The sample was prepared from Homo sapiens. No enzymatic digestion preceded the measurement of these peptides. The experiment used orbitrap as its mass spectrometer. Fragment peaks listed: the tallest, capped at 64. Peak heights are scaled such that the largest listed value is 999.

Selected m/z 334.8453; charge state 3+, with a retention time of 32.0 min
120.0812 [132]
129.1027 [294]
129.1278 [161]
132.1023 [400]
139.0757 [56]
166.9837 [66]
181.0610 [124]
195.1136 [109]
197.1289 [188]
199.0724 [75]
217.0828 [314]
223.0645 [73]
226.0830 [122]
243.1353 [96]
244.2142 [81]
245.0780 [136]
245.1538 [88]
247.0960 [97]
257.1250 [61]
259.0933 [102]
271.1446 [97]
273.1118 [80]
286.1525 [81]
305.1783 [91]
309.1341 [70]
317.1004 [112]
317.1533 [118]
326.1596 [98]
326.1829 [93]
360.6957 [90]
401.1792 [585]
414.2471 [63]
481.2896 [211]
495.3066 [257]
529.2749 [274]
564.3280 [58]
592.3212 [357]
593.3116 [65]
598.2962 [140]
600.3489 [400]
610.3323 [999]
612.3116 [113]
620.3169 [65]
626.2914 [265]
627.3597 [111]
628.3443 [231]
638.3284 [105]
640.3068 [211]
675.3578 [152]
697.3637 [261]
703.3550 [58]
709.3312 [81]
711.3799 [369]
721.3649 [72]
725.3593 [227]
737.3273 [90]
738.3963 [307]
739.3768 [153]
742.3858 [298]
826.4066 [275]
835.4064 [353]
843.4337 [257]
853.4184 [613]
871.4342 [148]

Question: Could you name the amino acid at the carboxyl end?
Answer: That is leucine or isoleucine (L/I).

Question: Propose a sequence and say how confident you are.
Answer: {"DERKVNEL": "secure, 99%"}

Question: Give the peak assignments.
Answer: y1 132.1023, a2 217.0828, y2-H2O 243.1353, b2 245.0780, b3 401.1792, ERK internal 414.2471, b4 529.2749, a5 600.3489, b5-H2O 610.3323, b5 628.3443, b6-NH3 725.3593, b6 742.3858, a7 843.4337, b7-H2O 853.4184, b7 871.4342